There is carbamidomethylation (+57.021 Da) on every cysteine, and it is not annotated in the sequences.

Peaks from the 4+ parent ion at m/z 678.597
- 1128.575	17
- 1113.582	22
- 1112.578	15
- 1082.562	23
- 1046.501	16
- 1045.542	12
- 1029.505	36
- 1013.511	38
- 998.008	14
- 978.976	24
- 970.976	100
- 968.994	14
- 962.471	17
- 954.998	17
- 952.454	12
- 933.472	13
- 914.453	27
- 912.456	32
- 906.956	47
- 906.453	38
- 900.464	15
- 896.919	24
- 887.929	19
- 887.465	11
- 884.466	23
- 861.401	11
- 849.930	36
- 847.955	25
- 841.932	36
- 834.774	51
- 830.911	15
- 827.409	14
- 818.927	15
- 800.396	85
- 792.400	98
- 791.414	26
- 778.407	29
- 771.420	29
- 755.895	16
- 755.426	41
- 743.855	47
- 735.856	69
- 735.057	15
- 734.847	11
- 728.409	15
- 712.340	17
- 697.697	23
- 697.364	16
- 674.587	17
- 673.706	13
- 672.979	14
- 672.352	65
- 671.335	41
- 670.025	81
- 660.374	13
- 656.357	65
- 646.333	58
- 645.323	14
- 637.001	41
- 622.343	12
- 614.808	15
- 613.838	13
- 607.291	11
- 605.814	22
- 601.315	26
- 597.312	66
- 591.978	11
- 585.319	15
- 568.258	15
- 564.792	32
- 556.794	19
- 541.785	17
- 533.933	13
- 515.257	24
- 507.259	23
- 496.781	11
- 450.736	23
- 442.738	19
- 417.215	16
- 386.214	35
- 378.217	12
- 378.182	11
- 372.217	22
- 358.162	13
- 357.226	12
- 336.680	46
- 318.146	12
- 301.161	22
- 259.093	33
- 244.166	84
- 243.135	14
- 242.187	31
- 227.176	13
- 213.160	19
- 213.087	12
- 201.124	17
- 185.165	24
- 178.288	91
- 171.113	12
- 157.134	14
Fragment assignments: 597.312 [y5], 712.340 [y6], 912.456 [y8], 1082.562 [y10], 541.785 [y10++], 605.814 [y11++], 671.335 [y12++], 735.856 [y13++], 792.400 [y14++], 841.932 [y15++], 906.453 [y16++], 970.976 [y17++], 357.226 [b3], 601.315 [b5], 301.161 [b5++], 672.352 [b6], 336.680 [b6++], 771.420 [b7], 386.214 [b7++], 900.464 [b8], 450.736 [b8++], 1029.505 [b9], 515.257 [b9++], 1128.575 [b10], 564.792 [b10++], 962.471 [y17-NH3++], 358.162 [internal VEE], 906.956 [y16++ isotope]
Call: RISPM[Oxidation]AVEEVIEMQGLSLDPTSHR
How sure: high, 98%
Formula: C114H191N33O39S2
Calculated mass: 2710.3418 Da
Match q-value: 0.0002
Source protein: Phosphate regulon transcriptional regulatory protein PhoB (phoB, P0AFJ6)
Protein positions: 122-145
Organism: Escherichia coli
Neutral mass: 2710.359 Da
Order taken from the database: R1-S3, P4-M5, G15-L16, S17-L18, P20-R24

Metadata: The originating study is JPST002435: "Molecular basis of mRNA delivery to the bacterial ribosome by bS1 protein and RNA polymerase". Source species: Escherichia coli. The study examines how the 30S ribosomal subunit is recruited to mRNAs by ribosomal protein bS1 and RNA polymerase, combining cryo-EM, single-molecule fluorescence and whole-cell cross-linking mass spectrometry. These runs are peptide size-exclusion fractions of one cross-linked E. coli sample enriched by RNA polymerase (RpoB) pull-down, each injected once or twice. The sample: fraction: peptide SEC fraction 7. The digesting enzyme was trypsin. Acquisition: HCD on Orbitrap Fusion Lumos.